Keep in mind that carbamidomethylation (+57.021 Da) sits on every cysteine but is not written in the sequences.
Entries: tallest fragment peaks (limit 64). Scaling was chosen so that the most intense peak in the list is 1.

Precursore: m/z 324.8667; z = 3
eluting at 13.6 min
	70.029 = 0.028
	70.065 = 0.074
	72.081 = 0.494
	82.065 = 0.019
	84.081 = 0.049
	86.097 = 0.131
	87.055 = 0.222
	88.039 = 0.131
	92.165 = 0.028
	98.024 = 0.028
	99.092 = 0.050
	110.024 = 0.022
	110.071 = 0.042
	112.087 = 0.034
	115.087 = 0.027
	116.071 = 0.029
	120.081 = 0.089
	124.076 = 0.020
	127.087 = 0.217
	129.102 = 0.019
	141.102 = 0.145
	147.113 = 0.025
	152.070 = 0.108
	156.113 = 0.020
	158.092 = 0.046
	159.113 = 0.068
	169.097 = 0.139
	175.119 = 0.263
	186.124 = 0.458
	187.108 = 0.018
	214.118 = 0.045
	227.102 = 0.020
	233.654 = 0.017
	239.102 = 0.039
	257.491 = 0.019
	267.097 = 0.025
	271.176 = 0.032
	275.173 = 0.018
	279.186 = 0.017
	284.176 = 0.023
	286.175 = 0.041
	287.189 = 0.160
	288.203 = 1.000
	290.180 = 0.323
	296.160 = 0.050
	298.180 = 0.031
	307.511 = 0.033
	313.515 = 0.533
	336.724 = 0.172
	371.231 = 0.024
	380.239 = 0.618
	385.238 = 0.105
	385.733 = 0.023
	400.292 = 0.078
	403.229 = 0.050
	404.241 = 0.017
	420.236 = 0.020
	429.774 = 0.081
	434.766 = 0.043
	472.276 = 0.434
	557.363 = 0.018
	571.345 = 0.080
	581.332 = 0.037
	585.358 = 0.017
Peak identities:
* 175.119 = y1+
* 288.203 = y2+
* 403.229 = y3+
* 287.189 = y4++
* 336.724 = y5++
* 380.239 = y6++
* 429.774 = y7++
* 214.118 = b2+
* 158.092 = y1-NH3+
* 271.176 = y2-NH3+
* 371.231 = y6-H2O++
* 87.055 = a1+
* 186.124 = a2+
* 159.113 = internal VS-CO
* 169.097 = internal VS-H2O
* 187.108 = internal VS
* 286.175 = internal K[Trimethyl]D
* 472.276 = internal SVK[Trimethyl]D
* 72.081 = V immonium
* 86.097 = L/I immonium
* 88.039 = D immonium
* 112.087 = R-NH3 immonium
Candidate sequences:
#1 NVSVK[Trimethyl]DIR: high, 90%
Calculated monoisotopic mass: 971.5764 Da; Mass error: +1.9 ppm; Explained intensity: 64%; Bond coverage: 7 of 7

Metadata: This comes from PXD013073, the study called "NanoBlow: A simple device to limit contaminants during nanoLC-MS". Biological source: Mus musculus. Sample details: material: brain tryptic digest; dose: 500 ng peptide injected. enzyme=trypsin. Acquired on Q Exactive with HCD.